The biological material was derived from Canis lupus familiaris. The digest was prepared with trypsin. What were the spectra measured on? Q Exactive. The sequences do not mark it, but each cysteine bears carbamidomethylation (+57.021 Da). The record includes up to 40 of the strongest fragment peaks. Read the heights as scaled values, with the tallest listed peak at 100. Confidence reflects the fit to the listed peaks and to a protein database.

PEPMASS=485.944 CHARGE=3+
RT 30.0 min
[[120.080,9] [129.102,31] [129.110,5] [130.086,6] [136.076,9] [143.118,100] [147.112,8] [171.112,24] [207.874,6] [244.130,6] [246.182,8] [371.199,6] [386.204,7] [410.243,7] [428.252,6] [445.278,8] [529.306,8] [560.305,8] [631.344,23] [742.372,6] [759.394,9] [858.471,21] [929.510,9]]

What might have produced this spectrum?
AVLDKAVQADAQVK
Match confidence: 99%

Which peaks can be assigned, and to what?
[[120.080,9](unknown) [129.102,31](y1-18) [129.110,5](unknown) [130.086,6](y1-17) [136.076,9](unknown) [143.118,100](a2) [147.112,8](y1) [171.112,24](b2) [207.874,6](unknown) [244.130,6](int. DK) [246.182,8](y2) [371.199,6](y7-18^2) [386.204,7](unknown) [410.243,7](unknown) [428.252,6](y4-17) [445.278,8](y4) [529.306,8](y10^2) [560.305,8](y5) [631.344,23](y6) [742.372,6](y7-17) [759.394,9](y7) [858.471,21](y8) [929.510,9](y9)]

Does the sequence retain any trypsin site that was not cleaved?
1, after K5.